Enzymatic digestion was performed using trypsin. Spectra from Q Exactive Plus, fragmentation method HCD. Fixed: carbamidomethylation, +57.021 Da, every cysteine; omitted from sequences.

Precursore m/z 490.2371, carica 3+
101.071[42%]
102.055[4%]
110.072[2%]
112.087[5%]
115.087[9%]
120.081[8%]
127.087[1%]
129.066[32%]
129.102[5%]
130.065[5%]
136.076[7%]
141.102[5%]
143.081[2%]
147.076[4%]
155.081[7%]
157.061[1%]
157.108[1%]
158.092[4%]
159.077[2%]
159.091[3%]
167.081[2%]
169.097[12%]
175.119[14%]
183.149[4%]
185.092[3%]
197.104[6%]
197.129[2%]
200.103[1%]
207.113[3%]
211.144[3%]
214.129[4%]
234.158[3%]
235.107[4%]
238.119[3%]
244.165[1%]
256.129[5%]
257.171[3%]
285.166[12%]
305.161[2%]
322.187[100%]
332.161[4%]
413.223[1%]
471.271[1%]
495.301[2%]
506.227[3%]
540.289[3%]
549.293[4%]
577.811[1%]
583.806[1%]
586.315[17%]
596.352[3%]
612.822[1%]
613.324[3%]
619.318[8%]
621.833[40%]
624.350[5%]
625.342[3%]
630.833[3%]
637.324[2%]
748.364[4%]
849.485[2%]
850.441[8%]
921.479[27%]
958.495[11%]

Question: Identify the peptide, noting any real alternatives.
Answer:
1. GAAGRPLELS(ph)DFR - 99%

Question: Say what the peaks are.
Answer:
a2	101.071
E immonium	102.055
R-NH3 immonium	112.087
int. AA-CO	115.087
F immonium	120.081
b2	129.066
int. AA	143.081
y1-H2O	157.108
y1-NH3	158.092
y1	175.119
int. PL-CO	183.149
b3	200.103
b5²⁺	207.113
int. PL	211.144
int. GR	214.129
int. AGR	285.166
y2-NH3	305.161
y2	322.187
b5	413.223
y10-H3PO4²⁺	586.315
y5-H3PO4	619.318
y11-H3PO4²⁺	621.833
y6-H3PO4	748.364
y8-H3PO4	958.495